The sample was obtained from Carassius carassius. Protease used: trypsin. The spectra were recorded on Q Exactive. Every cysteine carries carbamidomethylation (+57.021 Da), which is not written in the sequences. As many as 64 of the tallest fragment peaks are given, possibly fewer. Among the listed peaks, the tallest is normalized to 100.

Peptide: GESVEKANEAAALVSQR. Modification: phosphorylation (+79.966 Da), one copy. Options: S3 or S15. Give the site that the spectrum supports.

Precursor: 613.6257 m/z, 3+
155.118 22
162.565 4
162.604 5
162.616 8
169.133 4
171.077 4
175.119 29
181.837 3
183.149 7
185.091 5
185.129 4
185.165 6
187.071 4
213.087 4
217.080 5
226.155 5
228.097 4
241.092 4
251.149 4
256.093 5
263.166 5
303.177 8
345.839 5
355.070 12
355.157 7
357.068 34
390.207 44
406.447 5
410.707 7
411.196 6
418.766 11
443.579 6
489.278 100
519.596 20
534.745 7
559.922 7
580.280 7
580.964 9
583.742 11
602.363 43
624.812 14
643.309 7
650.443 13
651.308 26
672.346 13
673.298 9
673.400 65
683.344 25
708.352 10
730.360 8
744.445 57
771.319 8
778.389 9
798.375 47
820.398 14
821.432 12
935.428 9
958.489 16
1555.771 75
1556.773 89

The location is S3: GES[+79.9663]VEKANEAAALVSQR. S3, not S15, is consistent with y4 at 489.278, y6 at 673.400 and y7 at 744.445.

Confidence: confident, 99%
Fragment annotation: 489.278 -> y4 | 673.400 -> y6 | 744.445 -> y7 | 390.207 -> y3 | 602.363 -> y5 | 175.119 -> y1 | 683.344 -> b7-H3PO4 | 583.742 -> b11++ | 580.964 -> parent-H3PO4+++ | 303.177 -> y2 | 355.157 -> b4-H3PO4 | 534.745 -> b11-H3PO4++ | 256.093 -> b3-H3PO4 | 185.129 -> internal-AL | 187.071 -> b2